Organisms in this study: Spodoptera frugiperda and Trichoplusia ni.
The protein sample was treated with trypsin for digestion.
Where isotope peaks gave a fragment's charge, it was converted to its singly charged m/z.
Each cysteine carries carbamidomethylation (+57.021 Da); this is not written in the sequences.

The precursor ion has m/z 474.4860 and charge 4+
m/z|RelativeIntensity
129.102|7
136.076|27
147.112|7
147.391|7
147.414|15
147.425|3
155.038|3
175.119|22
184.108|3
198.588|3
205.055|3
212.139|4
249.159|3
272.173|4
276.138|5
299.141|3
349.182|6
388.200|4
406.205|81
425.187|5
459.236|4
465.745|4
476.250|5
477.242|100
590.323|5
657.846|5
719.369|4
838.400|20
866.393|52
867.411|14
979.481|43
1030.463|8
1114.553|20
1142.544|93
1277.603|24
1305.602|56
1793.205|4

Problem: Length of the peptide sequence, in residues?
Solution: It has 16 residues.

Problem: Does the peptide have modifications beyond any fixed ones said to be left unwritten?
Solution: Yes. To report: oxidation on M1.

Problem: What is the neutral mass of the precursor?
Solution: Computed: 1893.915 Da. Method: (m/z − 1.00728) × 4.

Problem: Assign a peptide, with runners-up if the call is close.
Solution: M[+15.9949]KPNQNHIYYIAGSSR, probability 98%

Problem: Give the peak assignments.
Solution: y1 = 175.119, y3 = 349.182, y4 = 406.205, y5 = 477.242, y6 = 590.323, b2 = 276.138, b7 = 866.393, b8 = 979.481, b9 = 1142.544, b10 = 1305.602, y5-H2O = 459.236, b2-CH4SO = 212.139, b5-H2O++ = 299.141, b7-NH3++ = 425.187, a7 = 838.400, a9 = 1114.553, a10 = 1277.603, immonium Y = 136.076